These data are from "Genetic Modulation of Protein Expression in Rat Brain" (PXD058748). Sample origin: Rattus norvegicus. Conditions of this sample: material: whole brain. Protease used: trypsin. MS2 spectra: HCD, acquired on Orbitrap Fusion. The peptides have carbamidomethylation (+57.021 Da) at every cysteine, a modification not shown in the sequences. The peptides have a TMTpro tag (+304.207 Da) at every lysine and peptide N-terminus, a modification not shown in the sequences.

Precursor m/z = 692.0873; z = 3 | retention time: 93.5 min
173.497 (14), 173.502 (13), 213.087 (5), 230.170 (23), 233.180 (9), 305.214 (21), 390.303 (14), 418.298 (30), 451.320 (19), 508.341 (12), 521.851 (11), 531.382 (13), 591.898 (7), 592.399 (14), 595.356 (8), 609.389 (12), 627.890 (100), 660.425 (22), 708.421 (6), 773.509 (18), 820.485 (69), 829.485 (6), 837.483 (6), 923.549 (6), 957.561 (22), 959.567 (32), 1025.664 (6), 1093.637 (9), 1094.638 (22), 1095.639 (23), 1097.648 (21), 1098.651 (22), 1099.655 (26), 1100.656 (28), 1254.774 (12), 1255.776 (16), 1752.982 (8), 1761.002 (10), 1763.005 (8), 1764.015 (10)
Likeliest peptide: ILELLRPDPNTGK, near certain, 99%
Modifications: only the fixed ones | Molecular formula: C81[13C]14H162N20[15N]4O26 | Matched intensity: 52% | Bond coverage: 9 of 12 | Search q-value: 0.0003 | Species: Rattus norvegicus | Neutral mass: 2073.240 Da
Annotated peaks:
451.320,y1
508.341,y2
609.389,y3
820.485,y5
418.298,b1
531.382,b2
660.425,b3
773.509,b4
521.851,b6^2+
1254.774,b8
627.890,b8^2+
1025.664,b6-NH3
390.303,a1
213.087,int(PD)
305.214,intact tag
1255.776,b8 13C